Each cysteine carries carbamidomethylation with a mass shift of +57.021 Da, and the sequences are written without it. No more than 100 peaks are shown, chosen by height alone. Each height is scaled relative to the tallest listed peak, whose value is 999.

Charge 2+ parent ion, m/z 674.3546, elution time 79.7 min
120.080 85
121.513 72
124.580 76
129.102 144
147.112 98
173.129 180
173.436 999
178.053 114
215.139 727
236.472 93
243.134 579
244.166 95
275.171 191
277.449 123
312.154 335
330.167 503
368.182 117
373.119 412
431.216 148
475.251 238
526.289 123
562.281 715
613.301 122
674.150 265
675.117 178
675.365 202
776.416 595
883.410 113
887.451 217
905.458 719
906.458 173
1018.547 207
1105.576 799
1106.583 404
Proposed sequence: LESLETLSAEQK - confident
Modifications: none | Molecular formula: C57H98N14O23 | Theoretical neutral mass: 1346.6929 Da | Mass error: +1.3 ppm | Intensity explained: 67% | Cleavages seen: 8 of 11 | Residues the ladder does not order: L1-E2, T6-L7, A9-E10
Fragment annotation: y1 (147.112), y2 (275.171), y4 (475.251), y5 (562.281), y7 (776.416), y8 (905.458), y9 (1018.547), y10 (1105.576), b2 (243.134), b3 (330.167), y1-H2O (129.102), y8-H2O (887.451), b3-H2O (312.154), a2 (215.139), int(SLET) (431.216), y8 M+1 (906.458), y10 M+1 (1106.583)

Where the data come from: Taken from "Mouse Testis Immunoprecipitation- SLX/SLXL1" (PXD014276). This sample is of Mus musculus origin. Conditions of this sample: material: testis lysate; treatment: SLX/SLXL1 antibody immunoprecipitation. For digestion, trypsin was used. How were the ions fragmented? By HCD.